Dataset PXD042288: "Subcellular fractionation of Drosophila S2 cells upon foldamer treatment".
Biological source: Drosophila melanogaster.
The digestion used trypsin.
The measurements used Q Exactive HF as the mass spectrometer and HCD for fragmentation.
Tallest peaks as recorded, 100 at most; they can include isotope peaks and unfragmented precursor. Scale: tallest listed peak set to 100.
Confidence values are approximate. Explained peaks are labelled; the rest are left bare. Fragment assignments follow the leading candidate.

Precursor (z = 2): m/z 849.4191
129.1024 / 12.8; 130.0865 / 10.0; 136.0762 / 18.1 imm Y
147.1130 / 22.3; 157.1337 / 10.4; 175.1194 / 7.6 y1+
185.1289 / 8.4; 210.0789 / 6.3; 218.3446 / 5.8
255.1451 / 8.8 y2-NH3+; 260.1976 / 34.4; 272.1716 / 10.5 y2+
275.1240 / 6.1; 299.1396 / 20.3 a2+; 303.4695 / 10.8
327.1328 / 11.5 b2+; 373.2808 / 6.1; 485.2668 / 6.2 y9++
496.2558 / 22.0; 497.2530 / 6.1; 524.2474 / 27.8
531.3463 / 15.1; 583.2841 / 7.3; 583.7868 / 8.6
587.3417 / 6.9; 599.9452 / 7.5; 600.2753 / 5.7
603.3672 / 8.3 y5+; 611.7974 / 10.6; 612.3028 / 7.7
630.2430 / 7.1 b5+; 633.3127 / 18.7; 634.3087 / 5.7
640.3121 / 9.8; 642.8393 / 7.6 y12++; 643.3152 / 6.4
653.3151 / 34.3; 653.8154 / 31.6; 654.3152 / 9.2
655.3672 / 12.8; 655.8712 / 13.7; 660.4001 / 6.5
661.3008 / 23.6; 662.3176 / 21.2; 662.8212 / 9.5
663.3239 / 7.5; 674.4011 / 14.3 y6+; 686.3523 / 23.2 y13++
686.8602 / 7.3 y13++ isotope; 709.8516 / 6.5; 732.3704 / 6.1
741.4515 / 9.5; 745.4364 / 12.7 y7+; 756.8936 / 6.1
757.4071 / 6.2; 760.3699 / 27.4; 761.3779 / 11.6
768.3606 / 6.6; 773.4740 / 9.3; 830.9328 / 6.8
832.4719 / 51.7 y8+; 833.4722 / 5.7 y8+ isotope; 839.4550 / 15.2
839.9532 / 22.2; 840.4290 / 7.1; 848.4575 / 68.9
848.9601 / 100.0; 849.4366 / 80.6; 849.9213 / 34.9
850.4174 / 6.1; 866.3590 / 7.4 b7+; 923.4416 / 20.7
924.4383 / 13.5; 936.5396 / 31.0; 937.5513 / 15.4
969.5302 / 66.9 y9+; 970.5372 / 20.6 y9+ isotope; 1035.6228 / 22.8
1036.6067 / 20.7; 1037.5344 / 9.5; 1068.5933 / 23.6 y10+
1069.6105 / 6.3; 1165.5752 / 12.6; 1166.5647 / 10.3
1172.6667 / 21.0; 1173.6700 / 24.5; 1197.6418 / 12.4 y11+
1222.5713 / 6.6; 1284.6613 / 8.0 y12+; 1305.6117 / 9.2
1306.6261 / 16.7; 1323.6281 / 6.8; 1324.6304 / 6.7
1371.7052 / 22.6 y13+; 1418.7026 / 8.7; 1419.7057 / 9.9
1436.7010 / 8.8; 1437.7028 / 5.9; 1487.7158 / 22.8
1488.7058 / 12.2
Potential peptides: {"YYSSEVHSAAFALPR": "99%"}
Mods: none
Molecular formula: C78H112N20O23
Theoretical neutral mass: 1696.8209 Da
Matched intensity: 24%
Bonds covered: 11 of 14
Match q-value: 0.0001
Protein: RE01362p (SpdS, Q86P04)
Location: 277-291
Species: Drosophila melanogaster
Precursor neutral mass: 1696.824 Da
Order taken from the database: F11-L13